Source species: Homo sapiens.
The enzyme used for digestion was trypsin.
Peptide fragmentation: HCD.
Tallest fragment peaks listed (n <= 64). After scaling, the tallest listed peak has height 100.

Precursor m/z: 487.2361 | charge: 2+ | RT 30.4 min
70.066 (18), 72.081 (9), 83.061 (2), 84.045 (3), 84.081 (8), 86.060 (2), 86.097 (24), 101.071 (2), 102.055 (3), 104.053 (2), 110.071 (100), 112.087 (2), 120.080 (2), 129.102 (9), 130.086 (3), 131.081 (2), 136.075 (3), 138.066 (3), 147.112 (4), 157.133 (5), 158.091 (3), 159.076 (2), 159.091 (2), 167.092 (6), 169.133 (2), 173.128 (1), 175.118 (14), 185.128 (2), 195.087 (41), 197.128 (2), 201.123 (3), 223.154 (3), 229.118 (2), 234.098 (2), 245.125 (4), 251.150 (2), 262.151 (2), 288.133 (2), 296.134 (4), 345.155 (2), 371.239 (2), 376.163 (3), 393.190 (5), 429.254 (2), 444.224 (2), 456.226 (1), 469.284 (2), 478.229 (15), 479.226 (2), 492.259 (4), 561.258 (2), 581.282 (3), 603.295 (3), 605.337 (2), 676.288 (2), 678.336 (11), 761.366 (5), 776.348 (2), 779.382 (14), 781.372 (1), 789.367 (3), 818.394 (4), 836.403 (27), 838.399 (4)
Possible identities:
1. HGTWVMSR	0.99
Mods: none
Elemental formula: C42H64N14O11S
Precursor mass error: -2.4 ppm
Cleavages seen: 7 of 7
Protein: Flavin-containing monooxygenase 2 (FMO2, Q99518)
Observed mass: 972.458 Da
Stretches of unproven order: none
Fragment assignments:
y1 +R: 175.118
y2 +S: 262.151
y3 +M: 393.190
y4 +V: 492.259
y5 +W: 678.336
y6 +T: 779.382
y7 +G: 836.403
b2 +HG: 195.087
b3 +T: 296.134
b5 +WV: 581.282
y1-NH3: 158.091
y2-NH3: 245.125
y3-NH3: 376.163
y6-H2O: 761.366
y7-H2O: 818.394
a2: 167.092
precursor-H2O++: 478.229
int(GT-CO): 131.081
int(GT): 159.076
int(TW): 288.133
int(GTW): 345.155
int(GTWV): 444.224
Imm-V: 72.081
Imm-M: 104.053
Imm-H: 110.071
Imm-R-NH3: 112.087
Imm-W: 159.091